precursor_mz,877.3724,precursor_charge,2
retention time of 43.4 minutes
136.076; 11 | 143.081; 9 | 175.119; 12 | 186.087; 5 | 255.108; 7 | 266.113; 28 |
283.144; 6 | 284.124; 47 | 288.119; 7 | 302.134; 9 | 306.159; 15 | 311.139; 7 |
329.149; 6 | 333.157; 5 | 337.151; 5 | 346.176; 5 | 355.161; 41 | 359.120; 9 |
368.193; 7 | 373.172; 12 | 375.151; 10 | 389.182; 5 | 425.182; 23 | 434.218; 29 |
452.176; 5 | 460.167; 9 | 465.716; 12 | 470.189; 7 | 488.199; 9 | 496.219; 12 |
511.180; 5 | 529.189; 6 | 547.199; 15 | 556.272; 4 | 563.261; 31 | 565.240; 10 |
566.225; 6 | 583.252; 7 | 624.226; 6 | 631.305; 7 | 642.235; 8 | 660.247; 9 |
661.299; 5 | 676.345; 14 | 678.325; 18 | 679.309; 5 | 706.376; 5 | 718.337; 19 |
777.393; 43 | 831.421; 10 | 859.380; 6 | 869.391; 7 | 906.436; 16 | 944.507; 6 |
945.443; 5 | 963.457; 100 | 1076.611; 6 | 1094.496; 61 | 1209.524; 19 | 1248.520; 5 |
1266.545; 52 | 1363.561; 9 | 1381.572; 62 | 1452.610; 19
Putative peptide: [Acetyl]-ASTADGDMGETLEQMR
ID confidence: 0.99
Formula: C68H112N20O30S2
Calculated monoisotopic mass: 1752.7295 Da
Matched intensity: 67%
Backbone bonds with an ion: 13 of 15
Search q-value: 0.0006
Protein's organism: Mus musculus
Residues whose order the peaks leave open: A1-T3
Fragment matches: 175.119 -> y1, 284.124 -> b3-H2O, 288.119 -> internal-TAD, 302.134 -> b3, 306.159 -> y2, 355.161 -> b4-H2O, 359.120 -> internal-ADGD, 373.172 -> b4, 375.151 -> internal-STAD, 434.218 -> y3, 470.189 -> b5-H2O, 488.199 -> b5, 563.261 -> y4, 642.235 -> b7-H2O, 660.247 -> b7, 676.345 -> y5, 777.393 -> y6, 906.436 -> y7, 945.443 -> y8-H2O, 963.457 -> y8, 1094.496 -> y9, 1209.524 -> y10, 1266.545 -> y11, 1363.561 -> y12-H2O, 1381.572 -> y12, 1452.610 -> y13

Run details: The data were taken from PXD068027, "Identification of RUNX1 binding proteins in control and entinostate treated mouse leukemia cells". Origin (species): Mus musculus. Nuclear lysate anti-RUNX1 immunoprecipitation; chloroform/methanol cleanup, DTT/iodoacetamide, trypsin digestion, C18 cleanup; nano-LC C18 50 cm, 155 min gradient. Conditions of this sample: strain: CM+ leukemia cells (Cbfb+/56M, Mx1-Cre+), mixed C57BL/6;129S background; material: leukemia cells, nuclear lysate; health: acute myeloid leukemia; treatment: vehicle (DMSO); time: 24 h; extract: anti-RUNX1 immunoprecipitation. Enzymatic digestion was performed using trypsin. Fragmentation: HCD; instrument: Orbitrap Fusion Lumos.